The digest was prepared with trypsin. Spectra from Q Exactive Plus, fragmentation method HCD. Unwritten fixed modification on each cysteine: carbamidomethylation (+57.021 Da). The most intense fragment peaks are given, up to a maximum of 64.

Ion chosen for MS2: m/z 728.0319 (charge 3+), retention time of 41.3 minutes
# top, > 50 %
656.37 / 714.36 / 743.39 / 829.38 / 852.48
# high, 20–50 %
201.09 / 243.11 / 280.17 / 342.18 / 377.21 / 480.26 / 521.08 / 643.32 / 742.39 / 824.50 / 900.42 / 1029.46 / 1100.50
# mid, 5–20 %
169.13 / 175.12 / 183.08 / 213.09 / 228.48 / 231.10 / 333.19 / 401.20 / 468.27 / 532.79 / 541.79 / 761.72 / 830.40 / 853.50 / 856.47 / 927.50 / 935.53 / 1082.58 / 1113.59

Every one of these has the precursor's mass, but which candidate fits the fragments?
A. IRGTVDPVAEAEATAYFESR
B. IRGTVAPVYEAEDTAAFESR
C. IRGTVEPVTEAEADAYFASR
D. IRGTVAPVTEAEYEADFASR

Final answer: C, IRGTVEPVTEAEADAYFASR.

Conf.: very strong, 99%
Peak identities:
y1	175.12
EA-H2O internal	183.08
EA internal	201.09
TE-H2O internal	213.09
TE internal	231.10
y3	333.19
b7++	377.21
VTEA internal	401.20
b9-H2O++	468.27
y4	480.26
b10-H2O++	532.79
b10++	541.79
y5	643.32
b6	656.37
y6	714.36
a8	824.50
y7	829.38
b8	852.48
y8	900.42
b9-H2O	935.53
y9	1029.46
b10	1082.58
y10	1100.50